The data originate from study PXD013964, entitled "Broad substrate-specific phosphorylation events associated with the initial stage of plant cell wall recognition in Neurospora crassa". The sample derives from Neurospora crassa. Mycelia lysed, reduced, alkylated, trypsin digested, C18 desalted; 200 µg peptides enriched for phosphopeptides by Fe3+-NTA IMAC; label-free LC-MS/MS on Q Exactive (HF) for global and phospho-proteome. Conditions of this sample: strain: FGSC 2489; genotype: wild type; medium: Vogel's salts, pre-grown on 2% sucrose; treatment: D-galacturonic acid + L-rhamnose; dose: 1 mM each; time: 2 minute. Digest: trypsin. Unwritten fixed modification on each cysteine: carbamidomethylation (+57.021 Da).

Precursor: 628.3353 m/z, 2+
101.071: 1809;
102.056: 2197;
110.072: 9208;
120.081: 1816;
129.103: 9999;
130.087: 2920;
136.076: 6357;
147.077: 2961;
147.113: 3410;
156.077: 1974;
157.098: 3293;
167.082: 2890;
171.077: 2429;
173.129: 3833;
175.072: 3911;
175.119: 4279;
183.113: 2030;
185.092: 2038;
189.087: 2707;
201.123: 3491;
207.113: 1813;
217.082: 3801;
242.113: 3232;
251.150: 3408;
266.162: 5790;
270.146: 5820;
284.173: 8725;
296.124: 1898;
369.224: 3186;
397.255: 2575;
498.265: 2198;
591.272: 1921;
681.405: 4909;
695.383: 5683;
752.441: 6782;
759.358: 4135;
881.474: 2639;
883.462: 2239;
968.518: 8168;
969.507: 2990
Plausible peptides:
1. SSISEAGVQIHK [almost certain]
Modified residues: none | Molecular formula: C53H90N16O19 | Calculated mass: 1254.6568 Da | Precursor error: -0.6 ppm | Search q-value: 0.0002 | From protein: Dolichyl-diphosphooligosaccharide--protein glycosyltransferase subunit 1 (NCU02541, Q7SHS3) | Position in protein: 420-431 | Species: Neurospora crassa | Order not shown by the fragments: G7-Q9
Ions assigned: 147.113 [y1] | 284.173 [y2] | 397.255 [y3] | 681.405 [y6] | 752.441 [y7] | 881.474 [y8] | 968.518 [y9] | 175.072 [b2] | 129.103 [y1-H2O] | 130.087 [y1-NH3] | 266.162 [y2-H2O] | 270.146 [b3-H2O] | 147.077 [a2] | 101.071 [imm Q] | 102.056 [imm E] | 110.072 [imm H]